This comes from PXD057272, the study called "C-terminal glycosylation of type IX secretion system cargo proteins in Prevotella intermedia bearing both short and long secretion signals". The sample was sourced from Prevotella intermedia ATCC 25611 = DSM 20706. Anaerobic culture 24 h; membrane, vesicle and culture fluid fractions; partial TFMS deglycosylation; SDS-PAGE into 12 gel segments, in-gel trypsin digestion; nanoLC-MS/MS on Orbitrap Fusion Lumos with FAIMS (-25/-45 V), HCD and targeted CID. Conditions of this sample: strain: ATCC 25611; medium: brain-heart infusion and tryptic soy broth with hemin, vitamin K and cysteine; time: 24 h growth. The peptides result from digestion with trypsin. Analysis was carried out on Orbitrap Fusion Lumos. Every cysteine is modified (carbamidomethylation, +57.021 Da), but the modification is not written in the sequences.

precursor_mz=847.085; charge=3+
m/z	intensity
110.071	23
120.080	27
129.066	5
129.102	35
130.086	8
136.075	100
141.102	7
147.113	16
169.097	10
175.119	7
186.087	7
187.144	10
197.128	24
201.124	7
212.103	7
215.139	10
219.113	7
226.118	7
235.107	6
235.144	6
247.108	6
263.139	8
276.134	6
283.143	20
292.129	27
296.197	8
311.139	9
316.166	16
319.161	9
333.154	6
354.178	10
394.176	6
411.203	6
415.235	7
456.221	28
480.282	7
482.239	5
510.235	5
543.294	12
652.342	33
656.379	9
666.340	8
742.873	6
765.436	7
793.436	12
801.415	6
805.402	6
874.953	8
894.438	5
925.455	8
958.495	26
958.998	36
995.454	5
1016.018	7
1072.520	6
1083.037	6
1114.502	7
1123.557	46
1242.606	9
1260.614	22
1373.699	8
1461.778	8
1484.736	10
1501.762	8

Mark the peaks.
136.075 -> immonium Y, 1123.557 -> y10, 958.998 -> y17 2+ 13C, 129.102 -> y1-H2O, 652.342 -> y6, 456.221 -> y4, 292.129 -> b3, 120.080 -> immonium F, 958.495 -> y17 2+, 197.128 -> PV internal, 110.071 -> immonium H, 1260.614 -> y11, 283.143 -> YF-CO internal, 316.166 -> PAF internal, 147.113 -> y1, 543.294 -> PAFVQ internal, 169.097 -> PA internal, 354.178 -> ANPA internal, 1484.736 -> y13-NH3, 656.379 -> PAFVQI internal, 1242.606 -> y11-H2O, 319.161 -> y3, 311.139 -> YF internal, 1373.699 -> y12, 130.086 -> y1-NH3, 925.455 -> y8, 1501.762 -> y13, 219.113 -> FA internal, 141.102 -> PA-CO internal, 212.103 -> NP internal, 415.235 -> PAFV internal, 186.087 -> AN internal, 742.873 -> y13-NH3 2+, 235.107 -> AY internal, 333.154 -> FAN internal, 129.066 -> b2, 482.239 -> a5, 510.235 -> b5

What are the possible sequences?
GAYFANPAFVQIHPTCIPVHGDK
ID confidence: fairly confident, 90%

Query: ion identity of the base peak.
mz=136.075; ion=immonium Y; description=the immonium ion of tyrosine

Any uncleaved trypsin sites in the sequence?
Zero missed sites.

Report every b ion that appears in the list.
b2, b3 and b5.